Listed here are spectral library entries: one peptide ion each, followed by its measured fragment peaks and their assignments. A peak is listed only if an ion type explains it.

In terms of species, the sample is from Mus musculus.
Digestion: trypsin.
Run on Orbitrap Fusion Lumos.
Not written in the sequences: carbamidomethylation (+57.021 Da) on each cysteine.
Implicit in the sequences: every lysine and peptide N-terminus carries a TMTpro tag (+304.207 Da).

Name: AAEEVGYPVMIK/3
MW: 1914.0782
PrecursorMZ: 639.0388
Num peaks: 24
102.0554 10 imm(E)
104.0536 4 imm(M)
136.0762 100 imm(Y)
169.1342 48 int PV-CO
197.1294 35 int PV
305.2158 8 tag ion
328.1707 10 int PVM
376.2528 20 b1
447.2899 15 b2
451.3219 61 y1
548.3398 4 a3
564.4062 41 y2
576.3341 29 b3
633.3580 5 prec-NH3^3+
677.3826 11 a4
695.4468 48 y3
705.3760 76 b4
776.4550 5 a5
794.5170 11 y4
804.4438 22 b5
861.4671 75 b6
891.5703 14 y5
996.5411 11 a7
1024.5288 14 b7
Estimated confidence: very strong